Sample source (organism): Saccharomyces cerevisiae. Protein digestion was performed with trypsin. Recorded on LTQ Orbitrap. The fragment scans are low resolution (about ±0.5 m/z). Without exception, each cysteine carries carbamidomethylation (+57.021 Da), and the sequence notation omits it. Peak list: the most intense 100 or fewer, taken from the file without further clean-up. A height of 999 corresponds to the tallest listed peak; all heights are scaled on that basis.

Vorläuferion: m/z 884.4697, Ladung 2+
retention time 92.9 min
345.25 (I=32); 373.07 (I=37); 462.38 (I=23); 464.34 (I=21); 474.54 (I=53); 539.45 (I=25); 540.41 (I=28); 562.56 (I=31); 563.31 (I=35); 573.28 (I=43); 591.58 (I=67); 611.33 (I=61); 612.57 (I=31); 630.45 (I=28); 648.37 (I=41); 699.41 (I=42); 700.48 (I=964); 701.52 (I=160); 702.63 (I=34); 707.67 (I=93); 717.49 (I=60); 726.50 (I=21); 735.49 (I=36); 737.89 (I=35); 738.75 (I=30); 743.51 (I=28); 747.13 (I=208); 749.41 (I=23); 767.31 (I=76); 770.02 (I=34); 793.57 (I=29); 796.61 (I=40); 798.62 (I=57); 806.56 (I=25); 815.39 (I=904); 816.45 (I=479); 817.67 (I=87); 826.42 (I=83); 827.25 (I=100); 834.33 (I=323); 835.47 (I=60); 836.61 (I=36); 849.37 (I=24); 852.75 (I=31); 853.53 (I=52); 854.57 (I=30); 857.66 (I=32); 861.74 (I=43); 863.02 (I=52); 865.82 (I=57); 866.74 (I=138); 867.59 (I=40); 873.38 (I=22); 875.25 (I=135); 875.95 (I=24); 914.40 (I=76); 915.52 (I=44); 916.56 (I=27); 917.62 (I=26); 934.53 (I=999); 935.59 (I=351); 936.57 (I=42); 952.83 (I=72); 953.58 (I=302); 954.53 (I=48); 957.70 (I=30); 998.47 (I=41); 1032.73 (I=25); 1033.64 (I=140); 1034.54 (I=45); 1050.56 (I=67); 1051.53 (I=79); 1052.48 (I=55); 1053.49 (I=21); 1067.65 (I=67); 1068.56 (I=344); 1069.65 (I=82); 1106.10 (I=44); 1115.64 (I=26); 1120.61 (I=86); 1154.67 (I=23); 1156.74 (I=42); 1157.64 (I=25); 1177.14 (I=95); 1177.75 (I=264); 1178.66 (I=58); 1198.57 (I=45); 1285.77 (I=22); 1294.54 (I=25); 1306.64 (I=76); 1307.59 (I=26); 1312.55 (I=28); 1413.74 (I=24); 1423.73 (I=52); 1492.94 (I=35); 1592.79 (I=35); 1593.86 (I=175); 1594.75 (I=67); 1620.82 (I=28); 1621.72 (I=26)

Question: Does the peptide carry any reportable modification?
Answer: No reportable modification.

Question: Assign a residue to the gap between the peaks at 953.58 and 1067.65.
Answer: Gap 114.07: asparagine (N), residue mass 114.04.

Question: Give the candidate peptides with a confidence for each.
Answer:
1) RSDLTGANSIYSVEKK (confidence 0.99)

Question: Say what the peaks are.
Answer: 630.45 b6 | 735.49 y6-H2O | 815.39 b8 | 816.45 b8 M+1 | 866.74 y7 | 867.59 y7 M+1 | 875.25 parent-H2O++ | 953.58 y8 | 954.53 y8 M+1 | 1067.65 y9 | 1120.61 y10-H2O | 1177.75 y11-H2O | 1593.86 y15-H2O or a15

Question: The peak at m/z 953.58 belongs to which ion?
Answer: The m/z 953.58 peak is y8, meaning the last 8 residues (SIYSVEKK), charge 1+.

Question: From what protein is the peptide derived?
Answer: Ubiquitin carboxyl-terminal hydrolase 6 (UBP6, P43593), residues 287 to 302.

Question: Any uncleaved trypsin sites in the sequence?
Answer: 2, C-terminal to R1 and K15.

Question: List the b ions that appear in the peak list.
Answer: b6 and b8.